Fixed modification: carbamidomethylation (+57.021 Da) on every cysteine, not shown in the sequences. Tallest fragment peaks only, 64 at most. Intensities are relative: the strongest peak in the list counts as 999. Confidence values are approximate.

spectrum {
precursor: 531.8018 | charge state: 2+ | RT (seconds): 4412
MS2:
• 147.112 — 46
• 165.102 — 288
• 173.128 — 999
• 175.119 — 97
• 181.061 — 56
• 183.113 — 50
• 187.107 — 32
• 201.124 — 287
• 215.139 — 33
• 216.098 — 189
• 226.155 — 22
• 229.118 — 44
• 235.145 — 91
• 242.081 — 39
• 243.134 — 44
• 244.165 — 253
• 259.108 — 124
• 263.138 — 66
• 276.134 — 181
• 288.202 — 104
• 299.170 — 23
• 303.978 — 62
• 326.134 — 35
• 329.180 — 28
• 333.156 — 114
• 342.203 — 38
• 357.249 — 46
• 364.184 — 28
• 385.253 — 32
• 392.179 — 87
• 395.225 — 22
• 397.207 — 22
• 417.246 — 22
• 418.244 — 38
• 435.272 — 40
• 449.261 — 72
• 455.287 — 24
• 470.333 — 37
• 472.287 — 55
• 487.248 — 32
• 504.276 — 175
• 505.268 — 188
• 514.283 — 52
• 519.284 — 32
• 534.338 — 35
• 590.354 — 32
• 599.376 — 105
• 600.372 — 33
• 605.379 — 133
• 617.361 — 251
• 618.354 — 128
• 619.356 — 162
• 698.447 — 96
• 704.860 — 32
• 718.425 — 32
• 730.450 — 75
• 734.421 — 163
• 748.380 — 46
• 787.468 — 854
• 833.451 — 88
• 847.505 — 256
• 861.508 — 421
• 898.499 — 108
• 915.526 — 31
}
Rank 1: FQGLISELR [very high, 99%]
Chemical formula: C48H79N13O14
Calculated monoisotopic mass: 1061.5869 Da
Precursor error: +2.0 ppm
Explained intensity: 30%
Backbone bonds with an ion: 8 of 8
Source protein: Collagen type XVIII alpha 1 chain (COL18A1, F1N6W9)
Neutral mass: 1061.589 Da
Stretches of unproven order: none
Ions assigned:
| m/z | ion |
|---|---|
| 175.119 | y1 +R |
| 288.202 | y2 +L |
| 417.246 | y3 +E |
| 504.276 | y4 +S |
| 617.361 | y5 +I |
| 730.450 | y6 +L |
| 787.468 | y7 +G |
| 915.526 | y8 +Q |
| 276.134 | b2 +FQ |
| 333.156 | b3 +G |
| 487.248 | y4-NH3 |
| 898.499 | y8-NH3 |
| 449.261 | y8-H2O++ |
| 259.108 | b2-NH3 |
| 299.170 | QGL internal |
Likely co-fragmented peptide: EVDVFSPLR, 2+, precursor 531.28. Ions: b2 229.118, y3 385.253, y4 472.287, y5 619.356, y6 718.425, y7 833.451

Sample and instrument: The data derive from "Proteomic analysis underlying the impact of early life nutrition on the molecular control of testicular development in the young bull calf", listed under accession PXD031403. Organism(s): Bos taurus. Recorded for this sample: material: testes parenchyma. Digestion protease: trypsin. Recorded with HCD fragmentation (instrument: Q Exactive).